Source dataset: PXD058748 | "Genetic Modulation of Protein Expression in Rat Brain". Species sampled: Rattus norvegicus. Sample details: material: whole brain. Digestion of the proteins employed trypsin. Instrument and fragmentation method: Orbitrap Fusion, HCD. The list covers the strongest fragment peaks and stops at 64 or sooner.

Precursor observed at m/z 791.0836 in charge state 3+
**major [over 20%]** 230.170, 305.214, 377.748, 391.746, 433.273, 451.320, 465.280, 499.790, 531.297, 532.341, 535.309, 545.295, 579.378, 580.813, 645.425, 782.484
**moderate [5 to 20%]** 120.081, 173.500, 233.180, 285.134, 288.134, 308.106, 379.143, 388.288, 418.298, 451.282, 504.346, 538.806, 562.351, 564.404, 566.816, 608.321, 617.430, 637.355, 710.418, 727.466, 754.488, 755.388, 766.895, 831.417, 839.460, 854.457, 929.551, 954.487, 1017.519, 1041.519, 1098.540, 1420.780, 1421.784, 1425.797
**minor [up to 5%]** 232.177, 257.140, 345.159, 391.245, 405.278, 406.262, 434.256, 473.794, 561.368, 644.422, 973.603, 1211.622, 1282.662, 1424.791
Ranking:
- [TMTpro]-QVLHFC[Carbamidomethyl]ALGSDEMQK[TMTpro], probability 99%
Mods: a TMTpro tag on the N-terminus, carbamidomethylation on C6 and a TMTpro tag on K15
Monoisotopic mass: 2370.2321 Da
Mass error: -1.3 ppm
Intensity explained: 70%
Cleavages seen: 14 of 14
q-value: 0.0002
Protein: IQ motif and SEC7 domain-containing protein 3 (Iqsec3, Q76M68)
Position in protein: 957-971
Matched peaks: 391.746 is b4 2+; 645.425 is b3; 545.295 is b6 2+; 451.320 is y1; 532.341 is b2; 580.813 is b7 2+; 465.280 is b5 2+; 433.273 is b1; 579.378 is y2; 782.484 is b4; 305.214 is tag ion; 1098.540 is y7; 710.418 is y3; 562.351 is y2-NH3; 839.460 is y4; 379.143 is FC[Carbamidomethyl]A internal; 504.346 is a2; 766.895 is b11 2+; 1041.519 is y6; 637.355 is b8 2+; 754.488 is a4; 954.487 is y5; 617.430 is a3; 285.134 is HF internal; 120.081 is immonium F; 831.417 is b12 2+; 308.106 is FC[Carbamidomethyl] internal; 929.551 is b5; 1211.622 is y8; 1282.662 is y9; 405.278 is a1; 257.140 is HF-CO internal; 561.368 is y2-H2O; 345.159 is C[Carbamidomethyl]AL internal